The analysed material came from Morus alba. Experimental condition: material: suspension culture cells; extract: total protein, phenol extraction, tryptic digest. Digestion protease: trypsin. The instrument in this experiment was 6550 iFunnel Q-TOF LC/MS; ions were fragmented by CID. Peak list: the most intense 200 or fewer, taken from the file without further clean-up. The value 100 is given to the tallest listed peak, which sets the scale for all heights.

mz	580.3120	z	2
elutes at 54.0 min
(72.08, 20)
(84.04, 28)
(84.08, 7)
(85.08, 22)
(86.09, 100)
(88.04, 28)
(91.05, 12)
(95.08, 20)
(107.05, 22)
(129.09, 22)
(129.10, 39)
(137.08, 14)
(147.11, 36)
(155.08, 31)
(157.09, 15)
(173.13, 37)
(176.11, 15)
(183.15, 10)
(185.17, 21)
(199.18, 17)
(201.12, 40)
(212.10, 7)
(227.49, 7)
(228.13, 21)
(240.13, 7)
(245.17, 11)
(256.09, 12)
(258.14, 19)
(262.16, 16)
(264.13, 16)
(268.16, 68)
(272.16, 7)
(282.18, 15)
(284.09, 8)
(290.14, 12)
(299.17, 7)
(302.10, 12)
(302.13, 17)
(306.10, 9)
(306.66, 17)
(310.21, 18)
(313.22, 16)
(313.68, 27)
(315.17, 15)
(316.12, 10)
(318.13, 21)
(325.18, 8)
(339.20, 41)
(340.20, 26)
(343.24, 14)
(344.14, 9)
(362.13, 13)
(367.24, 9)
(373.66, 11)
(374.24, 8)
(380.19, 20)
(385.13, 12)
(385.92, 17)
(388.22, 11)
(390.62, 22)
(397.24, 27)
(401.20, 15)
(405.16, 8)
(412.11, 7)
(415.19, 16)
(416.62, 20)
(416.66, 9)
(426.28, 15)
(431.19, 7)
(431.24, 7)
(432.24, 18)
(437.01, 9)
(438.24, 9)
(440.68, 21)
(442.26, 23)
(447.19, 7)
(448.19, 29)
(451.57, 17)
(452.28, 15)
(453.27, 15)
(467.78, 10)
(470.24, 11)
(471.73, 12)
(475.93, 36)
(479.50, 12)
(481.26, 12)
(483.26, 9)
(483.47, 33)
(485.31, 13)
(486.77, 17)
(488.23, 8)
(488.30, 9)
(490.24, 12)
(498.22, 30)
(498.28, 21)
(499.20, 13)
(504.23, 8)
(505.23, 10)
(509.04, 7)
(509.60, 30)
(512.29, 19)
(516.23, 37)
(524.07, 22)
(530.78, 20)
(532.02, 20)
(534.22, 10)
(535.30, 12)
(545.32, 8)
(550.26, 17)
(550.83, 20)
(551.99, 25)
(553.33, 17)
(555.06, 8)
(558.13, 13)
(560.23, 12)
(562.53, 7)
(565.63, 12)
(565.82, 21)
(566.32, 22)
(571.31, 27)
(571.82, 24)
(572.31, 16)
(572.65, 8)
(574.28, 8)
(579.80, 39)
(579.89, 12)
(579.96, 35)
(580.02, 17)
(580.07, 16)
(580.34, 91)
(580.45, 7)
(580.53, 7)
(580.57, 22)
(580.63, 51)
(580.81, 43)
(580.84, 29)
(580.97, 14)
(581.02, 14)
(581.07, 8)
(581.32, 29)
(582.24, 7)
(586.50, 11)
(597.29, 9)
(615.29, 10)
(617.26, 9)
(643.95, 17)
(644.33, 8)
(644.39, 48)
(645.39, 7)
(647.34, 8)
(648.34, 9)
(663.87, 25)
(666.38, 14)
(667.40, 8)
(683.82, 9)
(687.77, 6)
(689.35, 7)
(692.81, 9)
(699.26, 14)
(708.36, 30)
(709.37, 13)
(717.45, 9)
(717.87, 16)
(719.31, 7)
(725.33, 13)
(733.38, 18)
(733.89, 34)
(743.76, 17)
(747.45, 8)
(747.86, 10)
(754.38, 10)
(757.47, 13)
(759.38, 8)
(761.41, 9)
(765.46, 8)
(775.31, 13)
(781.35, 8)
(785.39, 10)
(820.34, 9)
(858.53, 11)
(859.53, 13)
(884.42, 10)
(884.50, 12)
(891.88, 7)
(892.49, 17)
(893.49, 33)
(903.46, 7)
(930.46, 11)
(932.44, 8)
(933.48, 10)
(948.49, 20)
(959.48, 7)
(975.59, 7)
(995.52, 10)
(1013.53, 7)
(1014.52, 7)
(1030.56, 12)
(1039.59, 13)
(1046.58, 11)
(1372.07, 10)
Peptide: [+27.9949]-GTDTIVLGVEK
Assignment confidence: possible, 50%
Next best: other - possible, 50%
Measured neutral mass: 1158.609 Da
Peak assignments:
| m/z | ion |
|---|---|
| 72.08 | immonium V |
| 84.04 | immonium E-H2O |
| 86.09 | immonium L/I |
| 88.04 | immonium D |
| 147.11 | y1 |
| 258.14 | y2-H2O |
| 302.10 | b3 |
| 432.24 | y4 |
| 488.23 | a5 |
| 498.22 | b5-H2O |
| 516.23 | b5 |
| 545.32 | y5 |
| 571.31 | precursor-H2O++ |
| 615.29 | b6 |
| 644.39 | y6 |
| 645.39 | y6 13C |
| 757.47 | y7 |
| 785.39 | b8 |